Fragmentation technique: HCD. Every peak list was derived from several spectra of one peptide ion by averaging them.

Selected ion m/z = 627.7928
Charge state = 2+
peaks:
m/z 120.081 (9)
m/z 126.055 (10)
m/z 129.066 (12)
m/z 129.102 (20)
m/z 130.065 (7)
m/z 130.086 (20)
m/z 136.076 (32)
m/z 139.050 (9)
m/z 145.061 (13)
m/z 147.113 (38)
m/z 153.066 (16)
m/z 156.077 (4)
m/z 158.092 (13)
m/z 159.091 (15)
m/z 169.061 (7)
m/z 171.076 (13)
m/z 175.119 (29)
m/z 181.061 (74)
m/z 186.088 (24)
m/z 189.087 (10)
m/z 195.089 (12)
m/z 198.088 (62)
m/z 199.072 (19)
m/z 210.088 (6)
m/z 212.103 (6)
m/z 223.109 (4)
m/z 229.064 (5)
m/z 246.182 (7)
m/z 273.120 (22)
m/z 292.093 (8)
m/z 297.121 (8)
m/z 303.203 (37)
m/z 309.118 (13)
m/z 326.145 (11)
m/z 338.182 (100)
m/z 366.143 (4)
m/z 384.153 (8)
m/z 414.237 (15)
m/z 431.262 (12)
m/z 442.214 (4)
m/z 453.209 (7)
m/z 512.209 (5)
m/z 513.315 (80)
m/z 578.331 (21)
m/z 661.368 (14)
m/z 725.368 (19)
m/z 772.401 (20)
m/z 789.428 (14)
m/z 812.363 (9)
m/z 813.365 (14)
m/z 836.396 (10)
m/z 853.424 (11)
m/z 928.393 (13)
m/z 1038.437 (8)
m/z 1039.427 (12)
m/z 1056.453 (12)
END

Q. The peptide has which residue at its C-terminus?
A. K, lysine.

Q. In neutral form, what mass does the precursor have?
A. From (m/z − 1.00728) × 2 we get 1253.571 Da.

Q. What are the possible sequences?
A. ESGQQM[Oxidation]FQGVK (prob. 99%)

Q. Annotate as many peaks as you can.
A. 120.081 (imm F), 129.102 (y1-H2O), 130.086 (y1-NH3), 147.113 (y1), 189.087 (a2), 199.072 (b2-H2O), 246.182 (y2), 273.120 (internal SGQ), 303.203 (y3), 384.153 (b4-H2O), 414.237 (y4-NH3), 431.262 (y4), 512.209 (b5-H2O), 578.331 (y5), 661.368 (y6-CH4SO), 725.368 (y6), 789.428 (y7-CH4SO), 836.396 (y7-NH3), 853.424 (y7)

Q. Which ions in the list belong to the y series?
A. y1, y2, y3, y4, y5, y6 and y7.

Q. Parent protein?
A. Kallikrein-5 (KLK5, Q9Y337), residues 128 to 138.